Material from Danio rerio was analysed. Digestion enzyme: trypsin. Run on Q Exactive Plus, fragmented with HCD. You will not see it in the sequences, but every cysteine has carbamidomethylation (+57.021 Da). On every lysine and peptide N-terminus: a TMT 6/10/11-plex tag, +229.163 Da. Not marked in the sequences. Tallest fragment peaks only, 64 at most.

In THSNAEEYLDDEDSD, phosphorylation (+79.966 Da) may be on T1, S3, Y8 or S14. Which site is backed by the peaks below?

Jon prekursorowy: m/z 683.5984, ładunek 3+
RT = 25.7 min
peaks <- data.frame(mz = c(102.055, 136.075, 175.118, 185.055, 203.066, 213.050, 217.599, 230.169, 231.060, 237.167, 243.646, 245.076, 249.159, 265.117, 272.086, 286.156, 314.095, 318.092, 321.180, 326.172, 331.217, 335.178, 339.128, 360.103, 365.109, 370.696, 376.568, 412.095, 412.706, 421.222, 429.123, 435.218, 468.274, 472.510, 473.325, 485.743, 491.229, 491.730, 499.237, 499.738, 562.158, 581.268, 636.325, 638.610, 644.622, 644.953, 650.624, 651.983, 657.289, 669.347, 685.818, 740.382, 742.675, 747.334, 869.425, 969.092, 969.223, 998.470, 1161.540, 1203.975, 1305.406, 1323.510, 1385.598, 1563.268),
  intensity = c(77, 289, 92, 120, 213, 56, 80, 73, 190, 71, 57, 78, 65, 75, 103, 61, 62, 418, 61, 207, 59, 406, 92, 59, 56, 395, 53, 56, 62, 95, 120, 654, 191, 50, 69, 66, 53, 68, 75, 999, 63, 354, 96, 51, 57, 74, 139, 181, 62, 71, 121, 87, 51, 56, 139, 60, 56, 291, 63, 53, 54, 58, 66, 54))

The assignment to S14 agrees with b8^2 at 581.268 and b8 at 1161.540, while the assignment to Y8 does not. It is S14, and not S3, that fits b4^2 at 335.178, b6^2 at 435.218 and b7^2 at 499.738. Placement on S14 fits b4^2 at 335.178, b6^2 at 435.218 and b7^2 at 499.738; placement on T1 does not. Modified at S14: THSNAEEYLDDEDS(ph)D.

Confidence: near certain, 99%
Peak assignments:
b7^2: 499.738
b6^2: 435.218
y3-H3PO4: 318.092
b4^2: 335.178
b5^2: 370.696
b8^2: 581.268
b7: 998.470
imm(Y): 136.075
y2-H3PO4: 203.066
b4-H2O^2: 326.172
b2: 468.274
int. DD: 231.060
b6: 869.425
b5: 740.382
int. DE: 245.076
imm(E): 102.055
cleaved tag: 230.169
b4: 669.347
y5-H3PO4: 562.158
b8: 1161.540
int. DDE: 360.103
b1: 331.217
b7-NH3^2: 491.229